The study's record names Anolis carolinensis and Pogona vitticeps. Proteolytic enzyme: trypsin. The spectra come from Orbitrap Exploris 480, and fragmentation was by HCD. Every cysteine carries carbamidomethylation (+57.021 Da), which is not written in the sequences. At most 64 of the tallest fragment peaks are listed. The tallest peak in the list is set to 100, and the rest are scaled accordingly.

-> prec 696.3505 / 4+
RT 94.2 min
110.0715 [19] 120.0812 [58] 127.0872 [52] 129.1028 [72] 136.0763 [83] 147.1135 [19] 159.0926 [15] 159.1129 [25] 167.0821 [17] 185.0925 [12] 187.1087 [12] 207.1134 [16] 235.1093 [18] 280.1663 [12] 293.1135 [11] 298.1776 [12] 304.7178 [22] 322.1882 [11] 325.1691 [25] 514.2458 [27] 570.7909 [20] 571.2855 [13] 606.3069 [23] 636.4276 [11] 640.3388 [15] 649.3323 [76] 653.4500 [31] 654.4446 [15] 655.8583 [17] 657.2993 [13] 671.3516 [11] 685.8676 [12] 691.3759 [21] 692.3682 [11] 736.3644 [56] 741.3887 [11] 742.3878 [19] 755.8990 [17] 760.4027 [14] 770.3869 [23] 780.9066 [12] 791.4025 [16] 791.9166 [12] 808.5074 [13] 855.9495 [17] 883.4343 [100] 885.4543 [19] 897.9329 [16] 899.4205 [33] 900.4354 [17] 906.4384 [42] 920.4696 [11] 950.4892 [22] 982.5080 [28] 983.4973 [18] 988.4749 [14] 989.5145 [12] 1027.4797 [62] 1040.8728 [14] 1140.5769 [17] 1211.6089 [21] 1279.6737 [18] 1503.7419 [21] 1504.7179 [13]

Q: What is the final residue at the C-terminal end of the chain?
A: Arginine (R).

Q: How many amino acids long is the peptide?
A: Length: 24 residues.

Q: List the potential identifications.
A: NADRAELEQIAYEPSLVFSPTEFR - confident

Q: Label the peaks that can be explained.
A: 883.4343: y7; 136.0763: imm(Y); 649.3323: y5; 1027.4797: b9; 120.0812: imm(F); 736.3644: y6; 899.4205: b8; 982.5080: y8; 514.2458: b9++; 325.1691: y5++; 770.3869: b7; 606.3069: b11++; 950.4892: b17++; 1211.6089: b11; 570.7909: b10++; 742.3878: a7; 1279.6737: y11; 235.1093: internal AY; 1140.5769: b10; 167.0821: internal PS-H2O; 207.1134: internal AY-CO; 640.3388: y11++; 657.2993: b6; 280.1663: internal PSL-H2O; 185.0925: internal PS; 298.1776: internal PSL; 322.1882: y2; 293.1135: internal YE